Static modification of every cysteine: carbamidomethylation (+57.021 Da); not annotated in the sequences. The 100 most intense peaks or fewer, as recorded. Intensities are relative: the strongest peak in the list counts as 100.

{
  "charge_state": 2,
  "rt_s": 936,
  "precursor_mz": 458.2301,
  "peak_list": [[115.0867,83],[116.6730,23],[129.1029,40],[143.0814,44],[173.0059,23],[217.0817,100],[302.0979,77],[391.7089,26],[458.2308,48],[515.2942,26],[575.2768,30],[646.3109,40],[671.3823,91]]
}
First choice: DEGVDRPK
Est. probability: 90%
PTMs: none
Error: -0.1 ppm
Explained intensity: 63%
Bond coverage: 3 of 7
Source protein: Cathepsin propeptide inhibitor domain-containing protein (THAPSDRAFT_4439, B8BZA2)
Protein positions: 99-106
Stretches of unproven order: D1-E2, D5-K8
Peaks accounted for: 129.10 y1-H2O, 217.08 a2, 302.10 b3, 391.71 y7-H2O++, 458.23 precursor++, 515.29 y4, 671.38 y6

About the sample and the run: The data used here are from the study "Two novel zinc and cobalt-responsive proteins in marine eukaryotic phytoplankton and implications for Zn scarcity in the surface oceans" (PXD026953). Log-phase biomass pooled from duplicate cultures; SDS/HEPES lysis, DTT/iodoacetamide, magnetic bead (SP3-like) cleanup, overnight trypsin digestion; reverse-phase LC-MS/MS on a Q Exactive, technical triplicate injections, spectral counting. The sample: organism: Thalassiosira pseudonana; strain: CCMP1335; material: whole cells; treatment: zinc added (no cobalt); time: log phase; medium: EDTA-buffered trace metal seawater medium. Protease used: trypsin. Acquired on Q Exactive.